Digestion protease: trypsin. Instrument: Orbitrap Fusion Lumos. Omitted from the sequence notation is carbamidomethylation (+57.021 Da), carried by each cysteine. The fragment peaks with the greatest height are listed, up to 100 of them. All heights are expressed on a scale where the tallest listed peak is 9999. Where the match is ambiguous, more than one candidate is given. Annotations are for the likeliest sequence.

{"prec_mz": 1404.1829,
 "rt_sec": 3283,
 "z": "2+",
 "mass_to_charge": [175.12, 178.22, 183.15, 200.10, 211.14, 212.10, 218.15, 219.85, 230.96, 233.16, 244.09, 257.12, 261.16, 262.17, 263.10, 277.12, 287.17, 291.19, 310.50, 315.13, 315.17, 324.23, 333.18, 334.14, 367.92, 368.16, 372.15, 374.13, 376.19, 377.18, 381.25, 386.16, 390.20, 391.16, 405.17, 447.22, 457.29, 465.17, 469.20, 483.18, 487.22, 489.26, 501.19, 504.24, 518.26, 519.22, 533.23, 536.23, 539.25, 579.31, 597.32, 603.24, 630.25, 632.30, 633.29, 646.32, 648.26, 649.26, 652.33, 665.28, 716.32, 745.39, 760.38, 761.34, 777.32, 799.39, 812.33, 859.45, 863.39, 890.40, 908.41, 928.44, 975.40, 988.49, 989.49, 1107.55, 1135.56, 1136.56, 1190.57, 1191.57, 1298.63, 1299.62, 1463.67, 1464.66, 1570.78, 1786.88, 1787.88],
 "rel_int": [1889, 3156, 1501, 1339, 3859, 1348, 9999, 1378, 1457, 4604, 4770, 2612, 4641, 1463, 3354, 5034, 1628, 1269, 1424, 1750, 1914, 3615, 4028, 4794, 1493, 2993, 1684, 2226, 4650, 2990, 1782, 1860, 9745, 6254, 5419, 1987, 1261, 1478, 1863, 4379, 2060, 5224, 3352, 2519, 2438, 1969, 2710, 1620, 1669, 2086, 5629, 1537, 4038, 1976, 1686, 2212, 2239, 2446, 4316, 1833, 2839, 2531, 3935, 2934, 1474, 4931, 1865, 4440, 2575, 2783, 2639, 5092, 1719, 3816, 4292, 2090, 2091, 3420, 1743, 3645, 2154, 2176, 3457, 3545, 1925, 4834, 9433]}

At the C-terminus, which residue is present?
That is lysine (K).

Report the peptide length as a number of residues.
25 residues.

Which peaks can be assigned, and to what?
y_2 +AK = 218.15, y_3 +N(deam) = 333.18, y_5 +VG = 489.26, y_6 +Y = 652.33, y_7 +F = 799.39, y_8 +E = 928.44, y_10 +YV = 1190.57, y_13 +GTD = 1463.67, y_16 +PLL = 1786.88, b_2 +IF = 261.16, b_3 +E = 390.20, b_4 +G = 447.22, b_5 +A = 518.26, b_6 +Q = 646.32, b_7 +D = 761.34, b_8 +F = 908.41, y_3-H2O = 315.17, y_20-H2O 2+ = 1136.56, b_8-H2O = 890.40, a_2 = 233.16, GN(deam)A internal = 244.09, GAQ internal = 257.12, AQD internal = 315.13, LPL internal = 324.23, FEG internal = 334.14, GAQD internal = 372.15, DFL internal = 376.19, PLLG internal = 381.25, EGAQ internal = 386.16, QDF internal = 391.16, FEGA internal = 405.17, QDFL internal = 504.24, YVEF internal = 539.25, PLLGTD internal = 597.32, y_16 M+1 = 1787.88

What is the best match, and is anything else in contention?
{"IFEGAQDFLPLLGTDYVEFYVGN(deam)AK": "98%"}

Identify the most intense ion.
The identity of the m/z 218.15 peak is y_2: the last 2 residues (AK), charge 1+.